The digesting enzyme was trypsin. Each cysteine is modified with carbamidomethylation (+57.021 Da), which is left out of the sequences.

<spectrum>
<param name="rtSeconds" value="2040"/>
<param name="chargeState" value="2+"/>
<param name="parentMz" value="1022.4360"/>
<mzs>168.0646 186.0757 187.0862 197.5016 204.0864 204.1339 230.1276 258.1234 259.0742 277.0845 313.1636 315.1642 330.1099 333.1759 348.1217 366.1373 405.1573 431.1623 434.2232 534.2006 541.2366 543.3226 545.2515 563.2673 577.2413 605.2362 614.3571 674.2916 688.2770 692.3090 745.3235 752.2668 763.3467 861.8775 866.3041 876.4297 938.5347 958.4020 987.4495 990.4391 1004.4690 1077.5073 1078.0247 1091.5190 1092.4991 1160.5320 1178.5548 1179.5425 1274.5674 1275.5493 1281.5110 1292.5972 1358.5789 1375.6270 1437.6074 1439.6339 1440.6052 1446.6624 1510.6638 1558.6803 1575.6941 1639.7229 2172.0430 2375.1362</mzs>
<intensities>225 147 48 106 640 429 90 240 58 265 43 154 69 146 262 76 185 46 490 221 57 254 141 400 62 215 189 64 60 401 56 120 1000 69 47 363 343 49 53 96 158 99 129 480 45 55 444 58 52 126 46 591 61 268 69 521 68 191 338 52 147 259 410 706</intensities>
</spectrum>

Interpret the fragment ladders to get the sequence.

Precursor m/z = 1022.4360, charge = 2+, neutral mass = 2042.857 Da.

y-ion ladder, read starting at the C-terminus, from H2O plus a proton (19.018):
y2 204.1339: +185.1161 = a gap consistent with G + K
y3 333.1759: +129.0420 = E
y4 434.2232: +101.0473 = T
y5 563.2673: +129.0441 = E
y6 692.3090: +129.0417 = E
y7 763.3467: +71.0377 = A
y8 876.4297: +113.0830 = L/I
y10 1091.5190: +215.0893 = a gap consistent with N + T, or Q + S
y11 1178.5548: +87.0358 = S
y12 1292.5972: +114.0424 = N
y13 1439.6339: +147.0367 = M(+15.99)
y14 1510.6638: +71.0299 = A
y15 1639.7229: +129.0591 = E
Going from the last y ion to the whole peptide (MH+): 404.14 = a gap, not read here

b series, N-terminal residue first, counted from a proton (1.007):
b2 258.1234: +257.1161 = a gap consistent with A + W, or E + Q
b3 405.1573: +147.0339 = M(+15.99)
b4 534.2006: +129.0433 = E
b5 605.2362: +71.0356 = A
b6 752.2668: +147.0306 = M(+15.99)
b7 866.3041: +114.0373 = N
b? 1281.5110: +415.2069 = a gap, not read here

Together the steps give [257.1161 Da]M(+15.99)EAM(+15.99)NS[215.0893 Da]LAEETE[185.1161 Da], with each open stretch written as its mass. Leu and Ile weigh the same, so both are written L.

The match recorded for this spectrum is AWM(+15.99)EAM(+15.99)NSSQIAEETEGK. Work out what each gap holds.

Gap 257.1161 -> AW (257.116)
Gap 215.0893 -> SQ (215.091)
Gap 185.1161 -> GK (185.116)
Peptide mass: 2042.856 Da (calculated).

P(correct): 0.99
Explained peaks:
763.3467	y7
1292.5972	y12
1439.6339	y13
434.2232	y4
1091.5190	y10
1178.5548	y11
204.1339	y2
692.3090	y6
563.2673	y5
876.4297	y8
1510.6638	y14
1375.6270	y13-CH4SO
277.0845	internal M(+15.99)E
348.1217	internal M(+15.99)EA
1639.7229	y15
258.1234	b2
534.2006	b4
605.2362	b5
1446.6624	y14-CH4SO
405.1573	b3
315.1642	y3-H2O
333.1759	y3
545.2515	y5-H2O
752.2668	b6
990.4391	prec-CH4SO 2+
230.1276	a2
330.1099	internal M(+15.99)EA-H2O
674.2916	y6-H2O
577.2413	a5
688.2770	b6-CH4SO
259.0742	internal M(+15.99)E-H2O
541.2366	b5-CH4SO
1160.5320	y11-H2O
987.4495	y9-NH3
1274.5674	y12-H2O
866.3041	b7
1281.5110	b11